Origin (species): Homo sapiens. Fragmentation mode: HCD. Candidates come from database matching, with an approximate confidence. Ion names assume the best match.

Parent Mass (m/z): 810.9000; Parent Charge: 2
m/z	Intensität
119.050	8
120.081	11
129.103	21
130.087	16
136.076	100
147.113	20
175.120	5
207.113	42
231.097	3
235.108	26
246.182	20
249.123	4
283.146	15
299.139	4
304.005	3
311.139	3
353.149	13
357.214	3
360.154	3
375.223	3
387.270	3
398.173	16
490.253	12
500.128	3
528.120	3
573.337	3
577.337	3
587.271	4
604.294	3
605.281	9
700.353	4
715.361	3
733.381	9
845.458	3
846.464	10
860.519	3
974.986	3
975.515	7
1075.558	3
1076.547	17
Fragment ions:
| m/z | ion |
|---|---|
| 147.11 | y1 +K |
| 246.18 | y2 +V |
| 375.22 | y3 +Q[+0.9840] |
| 490.25 | y4 +D |
| 605.28 | y5 +D |
| 733.38 | y6 +K |
| 846.46 | y7 +L |
| 975.52 | y8 +E |
| 1076.55 | y9 +T |
| 235.11 | b2 +AY |
| 398.17 | b3 +Y |
| 129.10 | y1-H2O |
| 130.09 | y1-NH3 |
| 357.21 | y3-H2O |
| 587.27 | y5-H2O |
| 715.36 | y6-H2O |
| 207.11 | a2 |
| 231.10 | internal TE |
| 249.12 | internal FT |
| 283.15 | internal YF-CO |
| 311.14 | internal YF |
| 120.08 | immonium F |
| 136.08 | immonium Y |
Peptide candidates: {"AYYFTELKDDQ[+0.9840]VK": "probable, 90%"}
Mods: deamidation on Q11
Monoisotopic mass: 1619.7719 Da
Error: +8.4 ppm
Backbone bonds with an ion: 11 of 12
Neutral mass: 1619.785 Da
Order not shown by the fragments: A1-Y2